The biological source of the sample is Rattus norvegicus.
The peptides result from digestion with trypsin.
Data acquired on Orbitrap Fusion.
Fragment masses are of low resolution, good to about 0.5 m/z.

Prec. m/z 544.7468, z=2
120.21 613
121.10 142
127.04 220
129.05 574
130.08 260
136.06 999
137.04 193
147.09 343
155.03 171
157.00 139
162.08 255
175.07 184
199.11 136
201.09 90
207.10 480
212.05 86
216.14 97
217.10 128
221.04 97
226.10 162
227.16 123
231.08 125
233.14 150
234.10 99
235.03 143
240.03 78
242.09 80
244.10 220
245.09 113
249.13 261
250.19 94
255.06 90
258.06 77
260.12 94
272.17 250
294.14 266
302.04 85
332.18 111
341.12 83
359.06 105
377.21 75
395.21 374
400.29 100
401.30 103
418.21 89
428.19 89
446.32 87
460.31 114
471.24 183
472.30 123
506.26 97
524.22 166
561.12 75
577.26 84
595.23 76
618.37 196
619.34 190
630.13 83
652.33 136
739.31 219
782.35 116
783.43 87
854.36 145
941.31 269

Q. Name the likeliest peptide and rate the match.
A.
- FSDSGAETFK (secure)

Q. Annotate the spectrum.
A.
y1-H2O 129.05
a2 207.10
y3 395.21
y1 147.09
y9 941.31
y2 294.14
y7 739.31
y9^2+ 471.24
y4 524.22
y8 854.36
b2 235.03
y6 652.33
b2-H2O 217.10
b3-H2O 332.18
y4-H2O 506.26
y5-H2O 577.26
y5 595.23
y3-H2O 377.21

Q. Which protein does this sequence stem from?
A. Capping protein inhibiting regulator of actin dynamics (Cracd, A0ABK0LCY4), residues 833 to 842; number of other genes with the same peptide: 1.